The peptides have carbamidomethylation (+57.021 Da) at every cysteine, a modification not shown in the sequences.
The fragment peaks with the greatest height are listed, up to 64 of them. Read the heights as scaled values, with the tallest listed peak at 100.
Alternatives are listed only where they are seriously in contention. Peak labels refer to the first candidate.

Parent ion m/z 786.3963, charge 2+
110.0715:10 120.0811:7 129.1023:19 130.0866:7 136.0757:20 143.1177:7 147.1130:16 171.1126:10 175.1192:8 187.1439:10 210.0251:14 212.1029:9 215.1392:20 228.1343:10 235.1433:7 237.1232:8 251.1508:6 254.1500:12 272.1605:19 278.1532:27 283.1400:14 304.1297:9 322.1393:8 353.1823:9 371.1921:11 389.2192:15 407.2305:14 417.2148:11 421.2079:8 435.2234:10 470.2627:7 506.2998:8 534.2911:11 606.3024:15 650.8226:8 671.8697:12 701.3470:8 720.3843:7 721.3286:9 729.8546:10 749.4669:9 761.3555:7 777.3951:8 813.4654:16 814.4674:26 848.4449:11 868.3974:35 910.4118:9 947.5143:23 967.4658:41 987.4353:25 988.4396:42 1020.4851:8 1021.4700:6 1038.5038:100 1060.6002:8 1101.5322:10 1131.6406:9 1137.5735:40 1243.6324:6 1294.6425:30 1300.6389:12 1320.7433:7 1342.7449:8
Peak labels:
147.1130 → y1
278.1532 → y2
606.3024 → y5
721.3286 → y6
868.3974 → y7
967.4658 → y8
1038.5038 → y9
1137.5735 → y10
1300.6389 → y11
650.8226 → y11^2
701.3470 → y12^2
729.8546 → y13^2
171.1126 → b2
272.1605 → b3
435.2234 → b4
534.2911 → b5
1294.6425 → b12
129.1023 → y1-H2O
130.0866 → y1-NH3
1020.4851 → y9-H2O
1021.4700 → y9-NH3
254.1500 → b3-H2O
417.2148 → b4-H2O
143.1177 → a2
407.2305 → a4
506.2998 → a5
777.3951 → p-H2O^2
304.1297 → int. GTY-H2O
322.1393 → int. GTY
421.2079 → int. GTYV
120.0811 → immonium F
136.0757 → immonium Y
Proposed sequence: LGTYVAVFDRGDMK
Match confidence: 0.99
Chemical formula: C70H110N18O21S
Precursor error: -2.1 ppm
Bond coverage: 11 of 13
Source protein: Napsin-A (NAPSA, O96009)
Precursor neutral mass: 1570.778 Da

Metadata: Sample source (organism): Homo sapiens. Conditions of this sample: material: lung tissue; clinical group: lung adenocarcinoma tumor; method: nanoLC-MS/MS, Q Exactive Plus, data-dependent, label-free. Fragmentation: HCD.